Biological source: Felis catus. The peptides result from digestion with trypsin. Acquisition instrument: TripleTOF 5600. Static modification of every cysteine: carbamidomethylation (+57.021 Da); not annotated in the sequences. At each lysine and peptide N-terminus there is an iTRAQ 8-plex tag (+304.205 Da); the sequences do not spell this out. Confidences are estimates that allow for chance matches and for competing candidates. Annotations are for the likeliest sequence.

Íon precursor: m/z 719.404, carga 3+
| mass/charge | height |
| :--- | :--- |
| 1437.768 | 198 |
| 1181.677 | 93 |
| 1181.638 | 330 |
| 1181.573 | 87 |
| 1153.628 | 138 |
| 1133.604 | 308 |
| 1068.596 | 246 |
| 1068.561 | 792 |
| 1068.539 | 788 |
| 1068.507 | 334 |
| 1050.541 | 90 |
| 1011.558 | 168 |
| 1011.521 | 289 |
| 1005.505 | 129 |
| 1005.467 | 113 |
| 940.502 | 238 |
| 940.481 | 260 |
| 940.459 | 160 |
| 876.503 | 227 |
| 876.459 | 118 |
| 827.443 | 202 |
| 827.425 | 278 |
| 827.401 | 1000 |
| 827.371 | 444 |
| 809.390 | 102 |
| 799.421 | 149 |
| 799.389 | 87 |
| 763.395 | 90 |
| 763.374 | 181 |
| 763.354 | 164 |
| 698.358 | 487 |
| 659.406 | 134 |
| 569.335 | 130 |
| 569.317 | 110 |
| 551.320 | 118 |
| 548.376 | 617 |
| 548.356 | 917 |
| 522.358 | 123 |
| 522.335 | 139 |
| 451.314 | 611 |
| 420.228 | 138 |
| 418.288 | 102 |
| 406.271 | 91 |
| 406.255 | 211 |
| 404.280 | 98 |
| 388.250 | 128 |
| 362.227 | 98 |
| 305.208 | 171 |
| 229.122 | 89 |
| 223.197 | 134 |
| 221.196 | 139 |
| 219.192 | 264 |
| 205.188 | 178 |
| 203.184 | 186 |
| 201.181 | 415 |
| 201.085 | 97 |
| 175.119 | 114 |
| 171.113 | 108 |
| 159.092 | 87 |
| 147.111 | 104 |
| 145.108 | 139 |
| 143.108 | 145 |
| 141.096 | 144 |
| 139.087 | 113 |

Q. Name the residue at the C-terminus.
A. Residue: lysine (K).

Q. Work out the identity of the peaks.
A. 305.208 cleaved tag | 406.255 b1 | 451.314 y1 | 548.376 y2 | 551.320 b2-H2O | 569.317 b2 | 659.406 y3-NH3 | 698.358 b3 | 809.390 b4-H2O | 827.401 b4 | 876.503 y5 | 940.502 b5 | 1011.521 b6 | 1050.541 b7-H2O | 1068.561 b7 | 1153.628 a8 | 1181.638 b8

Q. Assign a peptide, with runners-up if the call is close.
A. TYEEIAGLVAEQPK (confidence 99%)

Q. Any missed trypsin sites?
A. There are none.